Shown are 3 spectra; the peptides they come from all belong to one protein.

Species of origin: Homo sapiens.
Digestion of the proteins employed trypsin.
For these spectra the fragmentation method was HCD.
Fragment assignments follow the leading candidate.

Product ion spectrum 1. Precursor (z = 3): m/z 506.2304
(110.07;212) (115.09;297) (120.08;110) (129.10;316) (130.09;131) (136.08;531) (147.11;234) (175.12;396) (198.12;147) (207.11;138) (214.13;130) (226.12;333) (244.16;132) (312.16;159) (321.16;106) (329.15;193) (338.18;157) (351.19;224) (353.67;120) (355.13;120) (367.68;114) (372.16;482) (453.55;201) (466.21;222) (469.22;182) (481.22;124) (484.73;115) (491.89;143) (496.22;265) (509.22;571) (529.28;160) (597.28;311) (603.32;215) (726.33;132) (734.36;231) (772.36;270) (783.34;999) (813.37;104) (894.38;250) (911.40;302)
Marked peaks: 175.12 y1 +R | 338.18 y2 +Y | 469.22 y3 +M | 597.28 y4 +Q | 726.33 y5 +E | 783.34 y6 +G | 911.40 y7 +Q | 453.55 y11+++ | 372.16 b3 +[Carbamyl]-DGR | 509.22 b4 +H | 321.16 y2-NH3 | 894.38 y7-NH3 | 496.22 y8-NH3++ | 355.13 b3-NH3 | 481.22 a4 | 198.12 internal PQ-CO | 214.13 internal GR | 226.12 internal PQ | 351.19 internal GRH | 110.07 H immonium | 136.08 Y immonium
Peptide: [Carbamyl]-DGRHPQGEQMYR
How sure: confident, 99%

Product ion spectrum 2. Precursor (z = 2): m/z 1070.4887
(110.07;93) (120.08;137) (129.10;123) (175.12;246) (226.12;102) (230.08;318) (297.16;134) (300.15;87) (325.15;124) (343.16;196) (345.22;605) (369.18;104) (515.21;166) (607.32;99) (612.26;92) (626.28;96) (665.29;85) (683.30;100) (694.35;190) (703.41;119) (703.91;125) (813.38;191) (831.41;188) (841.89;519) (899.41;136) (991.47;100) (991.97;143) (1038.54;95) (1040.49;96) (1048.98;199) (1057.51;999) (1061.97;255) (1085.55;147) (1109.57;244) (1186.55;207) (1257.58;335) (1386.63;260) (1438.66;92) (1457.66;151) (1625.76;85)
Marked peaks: 175.12 y1 +R | 345.22 y3 +GL | 607.32 y5 +FD | 694.35 y6 +S | 831.41 y7 +H | 1057.51 y9 +PE | 1186.55 y10 +E | 1257.58 y11 +A | 1386.63 y12 +E | 1457.66 y13 +A | 1625.76 y15 +PA | 813.38 y15++ | 841.89 y16++ +G | 899.41 y17++ +D | 991.47 y19++ +AL | 230.08 b2 +[Carbamyl]-DA | 343.16 b3 +L | 515.21 b5 +DG | 612.26 b6 +P | 683.30 b7 +A | 1040.49 y9-NH3 | 325.15 b3-H2O | 665.29 b7-H2O | 1061.97 prec-NH3++ | 226.12 internal GPA | 297.16 internal GPAA | 300.15 internal ALD | 369.18 internal PAAE | 110.07 H immonium | 120.08 F immonium | 991.97 y19++ iso1
Peptide: [Carbamyl]-DALDGPAAEAEPEHSFDGLR
How sure: confident, 99%

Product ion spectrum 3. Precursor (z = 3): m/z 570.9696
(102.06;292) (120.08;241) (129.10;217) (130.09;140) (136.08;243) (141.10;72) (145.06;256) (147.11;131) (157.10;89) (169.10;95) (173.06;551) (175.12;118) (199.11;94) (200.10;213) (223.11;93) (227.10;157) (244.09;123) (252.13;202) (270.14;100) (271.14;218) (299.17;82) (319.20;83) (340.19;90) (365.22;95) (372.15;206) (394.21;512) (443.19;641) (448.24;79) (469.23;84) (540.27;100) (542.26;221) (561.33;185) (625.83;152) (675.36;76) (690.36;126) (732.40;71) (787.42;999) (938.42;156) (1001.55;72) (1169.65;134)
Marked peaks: 147.11 y1 +K | 319.20 y3 +AT | 448.24 y4 +E | 561.33 y5 +L | 690.36 y6 +E | 787.42 y7 +P | 394.21 y7++ | 1001.55 y9 +TL | 1169.65 y11 +PA | 173.06 b1 +[Carbamyl]-E | 244.09 b2 +A | 372.15 b3 +Q | 443.19 b4 +A | 542.26 b5 +V | 129.10 y1-H2O | 130.09 y1-NH3 | 145.06 a1 | 141.10 internal PA-CO | 169.10 internal PA | 199.11 internal PE-CO | 200.10 internal AQ | 227.10 internal PE | 252.13 internal PAT-H2O | 270.14 internal PAT | 271.14 internal AQA | 299.17 internal QAV | 340.19 internal LPE | 469.23 internal PELE | 540.27 internal PELEA | 102.06 E immonium
Peptide: [Carbamyl]-EAQAVPATLPELEATK
How sure: confident, 99%

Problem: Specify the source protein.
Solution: Plectin (PLEC, Q15149).